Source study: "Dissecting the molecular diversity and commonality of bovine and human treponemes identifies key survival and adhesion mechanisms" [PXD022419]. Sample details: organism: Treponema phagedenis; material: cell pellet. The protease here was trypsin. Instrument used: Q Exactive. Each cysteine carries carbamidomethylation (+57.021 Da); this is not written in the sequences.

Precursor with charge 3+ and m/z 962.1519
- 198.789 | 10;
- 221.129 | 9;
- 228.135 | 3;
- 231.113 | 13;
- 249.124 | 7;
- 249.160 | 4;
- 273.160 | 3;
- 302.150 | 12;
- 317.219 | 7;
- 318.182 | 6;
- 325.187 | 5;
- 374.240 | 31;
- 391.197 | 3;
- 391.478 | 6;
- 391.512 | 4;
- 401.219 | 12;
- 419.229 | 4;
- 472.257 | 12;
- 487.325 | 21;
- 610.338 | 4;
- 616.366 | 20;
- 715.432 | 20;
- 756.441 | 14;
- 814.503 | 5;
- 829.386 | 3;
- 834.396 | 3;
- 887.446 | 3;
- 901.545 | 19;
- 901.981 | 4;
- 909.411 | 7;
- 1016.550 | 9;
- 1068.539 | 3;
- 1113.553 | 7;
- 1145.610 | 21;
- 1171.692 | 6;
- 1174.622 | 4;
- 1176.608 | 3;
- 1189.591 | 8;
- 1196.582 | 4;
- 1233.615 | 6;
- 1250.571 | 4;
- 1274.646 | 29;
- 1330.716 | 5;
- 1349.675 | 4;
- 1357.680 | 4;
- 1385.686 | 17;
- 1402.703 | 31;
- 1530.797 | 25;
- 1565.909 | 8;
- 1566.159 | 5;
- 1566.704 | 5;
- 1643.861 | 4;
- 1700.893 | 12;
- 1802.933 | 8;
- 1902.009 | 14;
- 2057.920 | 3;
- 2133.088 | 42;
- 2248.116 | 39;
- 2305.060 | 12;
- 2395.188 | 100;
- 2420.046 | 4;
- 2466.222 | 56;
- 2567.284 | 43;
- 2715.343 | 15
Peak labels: y3 = 317.22 | y4 = 374.24 | y5 = 487.33 | y6 = 616.37 | y7 = 715.43 | y8 = 814.50 | y9 = 901.55 | y10 = 1016.55 | y11 = 1145.61 | y12 = 1274.65 | y13 = 1402.70 | y14 = 1530.80 | y16 = 1700.89 | y20 = 2133.09 | y21 = 2248.12 | y22 = 2395.19 | y23 = 2466.22 | y23^2 = 1233.62 | y24 = 2567.28 | y25^2 = 1357.68 | b3 = 318.18 | b4 = 419.23 | y13-NH3 = 1385.69 | y22-NH3^2 = 1189.59 | b4-H2O = 401.22 | b5-H2O = 472.26 | internal FT-CO = 221.13 | internal IGG = 228.14 | internal FT-H2O = 231.11 | internal FT = 249.12
Sequence: AVFTAFDTETTGLKQEEDSVVEIGGIK (99%)
Molecular formula: C127H202N30O46; Calculated monoisotopic mass: 2883.4389 Da; Error: -1.8 ppm; Explained intensity: 75%; Cleavages seen: 19 of 26; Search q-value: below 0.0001; From protein: 3'-5' exonuclease (dnaQ, A0A0B7GYG6); Location: 13-39; Order taken from the database: A1-V2, T8-T11, G12-L13, G25-K27